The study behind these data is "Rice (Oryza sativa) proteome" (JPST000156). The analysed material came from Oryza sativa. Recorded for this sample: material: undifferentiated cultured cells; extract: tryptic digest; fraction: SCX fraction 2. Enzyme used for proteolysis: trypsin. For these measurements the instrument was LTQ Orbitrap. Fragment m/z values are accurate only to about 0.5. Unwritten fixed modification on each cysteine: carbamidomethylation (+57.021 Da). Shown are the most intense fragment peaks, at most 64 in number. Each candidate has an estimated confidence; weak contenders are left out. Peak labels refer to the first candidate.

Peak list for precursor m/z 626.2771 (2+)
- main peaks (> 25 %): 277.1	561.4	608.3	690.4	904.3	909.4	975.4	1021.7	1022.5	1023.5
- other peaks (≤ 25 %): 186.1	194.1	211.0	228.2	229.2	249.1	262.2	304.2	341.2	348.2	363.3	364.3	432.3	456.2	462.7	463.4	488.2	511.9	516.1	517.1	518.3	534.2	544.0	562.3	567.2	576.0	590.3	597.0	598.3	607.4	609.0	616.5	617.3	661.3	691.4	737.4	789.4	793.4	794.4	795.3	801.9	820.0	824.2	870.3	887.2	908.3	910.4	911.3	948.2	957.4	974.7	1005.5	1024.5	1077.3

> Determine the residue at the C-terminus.
That is arginine (R).

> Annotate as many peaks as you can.
249.1 a2, 277.1 b2, 304.2 y2, 348.2 b3, 432.3 y3, 561.4 y4, 562.3 b5, 690.4 y5, 691.4 b6, 789.4 y6, 904.3 y7, 957.4 y8-H2O, 975.4 y8

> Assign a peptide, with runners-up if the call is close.
FEADVEEQER
Confidence: very high, 99%

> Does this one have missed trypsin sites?
Missed sites: 0.

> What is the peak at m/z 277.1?
That peak, m/z 277.1, is b2: the first 2 residues (FE), charge 1+.

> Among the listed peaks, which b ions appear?
b2, b3, b5 and b6.

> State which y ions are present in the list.
y2, y3, y4, y5, y6, y7 and y8.